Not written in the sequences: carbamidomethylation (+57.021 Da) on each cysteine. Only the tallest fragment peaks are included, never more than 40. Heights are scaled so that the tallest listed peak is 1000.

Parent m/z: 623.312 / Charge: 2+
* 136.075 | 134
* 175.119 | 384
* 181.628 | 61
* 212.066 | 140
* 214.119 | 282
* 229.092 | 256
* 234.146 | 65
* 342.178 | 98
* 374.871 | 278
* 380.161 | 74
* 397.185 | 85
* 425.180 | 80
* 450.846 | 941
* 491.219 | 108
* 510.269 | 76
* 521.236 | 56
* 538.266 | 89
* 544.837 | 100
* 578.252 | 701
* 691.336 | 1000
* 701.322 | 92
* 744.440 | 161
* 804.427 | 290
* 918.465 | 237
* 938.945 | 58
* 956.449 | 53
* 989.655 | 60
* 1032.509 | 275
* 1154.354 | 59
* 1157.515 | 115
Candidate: VNNNLISSNDR [firm, 99%]
PTMs: none; Chemical formula: C49H84N18O20; Calculated mass: 1244.6109 Da; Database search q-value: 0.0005
Fragment annotation:
175.12	y1
214.12	b2
229.09	int NN
342.18	int NNL
425.18	b4-NH3
491.22	y4
538.27	b5-NH3
578.25	y5
691.34	y6
804.43	y7
918.47	y8
1032.51	y9

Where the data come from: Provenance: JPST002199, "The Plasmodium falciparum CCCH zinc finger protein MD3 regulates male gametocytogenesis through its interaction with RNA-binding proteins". Recorded for this sample: organism: Plasmodium falciparum. Protein cleavage by trypsin. Frag. method: HCD.